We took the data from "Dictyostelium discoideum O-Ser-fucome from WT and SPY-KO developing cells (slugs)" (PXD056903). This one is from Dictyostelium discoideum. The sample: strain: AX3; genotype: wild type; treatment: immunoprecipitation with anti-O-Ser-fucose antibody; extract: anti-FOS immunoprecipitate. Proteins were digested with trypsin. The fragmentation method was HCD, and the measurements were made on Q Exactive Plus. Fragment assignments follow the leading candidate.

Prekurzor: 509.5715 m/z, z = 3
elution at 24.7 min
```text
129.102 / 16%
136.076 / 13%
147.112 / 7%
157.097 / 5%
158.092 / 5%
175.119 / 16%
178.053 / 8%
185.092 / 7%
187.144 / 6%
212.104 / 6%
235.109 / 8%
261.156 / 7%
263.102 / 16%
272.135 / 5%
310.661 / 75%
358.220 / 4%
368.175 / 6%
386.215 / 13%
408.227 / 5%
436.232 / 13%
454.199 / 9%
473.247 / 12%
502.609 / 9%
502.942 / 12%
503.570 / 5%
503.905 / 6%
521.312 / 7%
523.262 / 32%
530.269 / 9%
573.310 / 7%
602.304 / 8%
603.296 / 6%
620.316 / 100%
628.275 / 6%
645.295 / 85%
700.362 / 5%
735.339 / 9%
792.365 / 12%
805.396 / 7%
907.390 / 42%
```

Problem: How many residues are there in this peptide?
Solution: Number of residues: 14.

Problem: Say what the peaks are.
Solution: 175.119 y1 | 436.232 y3 | 523.262 y4 | 620.316 y5 | 310.661 y5++ | 735.339 y6 | 368.175 y6++ | 158.092 b3++ | 386.215 b4 | 473.247 b5 | 530.269 b6 | 645.295 b7 | 792.365 b8 | 907.390 b9 | 454.199 b9++ | 272.135 y2-NH3 | 602.304 y5-H2O | 628.275 b7-NH3 | 358.220 a4 | 503.570 precursor-H2O+++ | 157.097 int(PS-CO) | 185.092 int(PS) | 235.109 int(SF) | 263.102 int(DF) | 503.905 precursor-H2O+++ M+1

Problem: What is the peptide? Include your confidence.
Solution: {"RTGASGDFDPSFNR": 0.99}

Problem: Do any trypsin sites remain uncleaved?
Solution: 1 left uncut: after R1.

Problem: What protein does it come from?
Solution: Small ribosomal subunit protein eS10 (rps10, O77082), residues 111 to 124.

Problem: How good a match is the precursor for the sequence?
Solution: The calculated m/z is 509.5709, so the error is +1.1 ppm.

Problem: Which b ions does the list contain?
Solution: b3, b4, b5, b6, b7, b8 and b9.